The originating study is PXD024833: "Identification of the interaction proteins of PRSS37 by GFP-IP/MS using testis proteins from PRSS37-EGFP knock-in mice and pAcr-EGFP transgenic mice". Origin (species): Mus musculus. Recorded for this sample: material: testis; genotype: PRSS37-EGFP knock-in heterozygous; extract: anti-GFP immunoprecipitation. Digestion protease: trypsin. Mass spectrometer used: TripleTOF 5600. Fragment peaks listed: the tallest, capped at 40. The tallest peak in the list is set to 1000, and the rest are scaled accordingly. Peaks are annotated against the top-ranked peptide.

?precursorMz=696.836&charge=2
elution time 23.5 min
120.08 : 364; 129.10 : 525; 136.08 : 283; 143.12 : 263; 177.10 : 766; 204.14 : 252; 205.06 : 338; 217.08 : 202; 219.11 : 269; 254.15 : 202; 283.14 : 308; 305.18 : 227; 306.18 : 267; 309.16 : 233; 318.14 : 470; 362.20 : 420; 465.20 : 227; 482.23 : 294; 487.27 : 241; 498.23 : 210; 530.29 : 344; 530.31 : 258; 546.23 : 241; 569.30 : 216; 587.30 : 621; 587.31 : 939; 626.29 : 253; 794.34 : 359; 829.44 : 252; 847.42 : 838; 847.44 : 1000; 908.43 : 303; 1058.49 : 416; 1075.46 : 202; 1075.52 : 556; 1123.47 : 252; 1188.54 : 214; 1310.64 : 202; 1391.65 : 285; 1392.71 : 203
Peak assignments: 204.14 [y2], 305.18 [y3], 362.20 [y4], 530.29 [y6], 587.31 [y7], 847.44 [y9], 1075.52 [y12], 205.06 [b2], 318.14 [b3], 546.23 [b6], 569.30 [y7-H2O], 1058.49 [y12-NH3], 482.23 [b6-CH4SO], 283.14 [internal GPAG], 136.08 [imm Y]
Proposed peptide: M[Oxidation]GLGGNPYGPAGTGK, confident
Modified residues: oxidation on M1; Chemical formula: C59H93N17O20S; Calculated mass: 1391.6503 Da; Intensity explained: 44%; Bond coverage: 8 of 14; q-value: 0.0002; Protein match: Cytoplasmic dynein 2 heavy chain 1 (Dync2h1, Q45VK7); Location: 1681-1695; Protein's organism: Mus musculus; Measured neutral mass: 1391.657 Da